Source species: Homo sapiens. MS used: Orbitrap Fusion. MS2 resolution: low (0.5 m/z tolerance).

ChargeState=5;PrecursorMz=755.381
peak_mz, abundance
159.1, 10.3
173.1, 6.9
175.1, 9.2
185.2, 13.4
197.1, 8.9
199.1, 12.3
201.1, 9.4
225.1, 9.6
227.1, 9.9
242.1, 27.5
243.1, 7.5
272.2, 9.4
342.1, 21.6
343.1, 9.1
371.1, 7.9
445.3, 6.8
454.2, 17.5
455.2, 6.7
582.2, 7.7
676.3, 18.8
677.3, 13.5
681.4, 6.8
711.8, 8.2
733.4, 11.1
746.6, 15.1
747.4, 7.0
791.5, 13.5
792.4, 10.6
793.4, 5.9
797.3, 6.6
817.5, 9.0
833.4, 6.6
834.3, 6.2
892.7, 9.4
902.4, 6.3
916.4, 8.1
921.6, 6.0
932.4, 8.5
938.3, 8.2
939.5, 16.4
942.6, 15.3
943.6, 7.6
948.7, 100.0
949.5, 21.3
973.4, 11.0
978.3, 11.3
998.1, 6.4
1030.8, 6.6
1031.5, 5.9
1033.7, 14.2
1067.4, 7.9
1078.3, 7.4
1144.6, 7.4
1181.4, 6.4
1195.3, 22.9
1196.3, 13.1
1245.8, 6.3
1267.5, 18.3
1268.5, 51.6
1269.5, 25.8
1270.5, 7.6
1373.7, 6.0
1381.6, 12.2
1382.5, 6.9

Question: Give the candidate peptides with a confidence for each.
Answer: LQESPEDMPAGQTPHTVILFAHNDLVDK[Label:13C(6)15N(2)]VQPGDR[Label:13C(6)15N(4)]
Confidence: 0.99

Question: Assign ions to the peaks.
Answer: [(185.2, "y1"), (454.2, "y4"), (582.2, "y5"), (681.4, "y6"), (817.5, "y7"), (932.4, "y8"), (1031.5, "y9"), (1144.6, "y10"), (921.6, "y16(2+)"), (978.3, "y17(2+)"), (1078.3, "y19(2+)"), (1195.3, "y21(2+)"), (797.3, "y21(3+)"), (1245.8, "y22(2+)"), (892.7, "y24(3+)"), (916.4, "y25(3+)"), (948.7, "y26(3+)"), (1030.8, "y28(3+)"), (242.1, "b2"), (371.1, "b3"), (225.1, "b2-17"), (902.4, "a8"), (455.2, "y4 M+1")]

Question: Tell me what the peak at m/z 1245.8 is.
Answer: m/z 1245.8 is assigned as y22(2+), that is, the last 22 residues (TPHTVILFAHNDLVDKVQPGDR), charge 2+.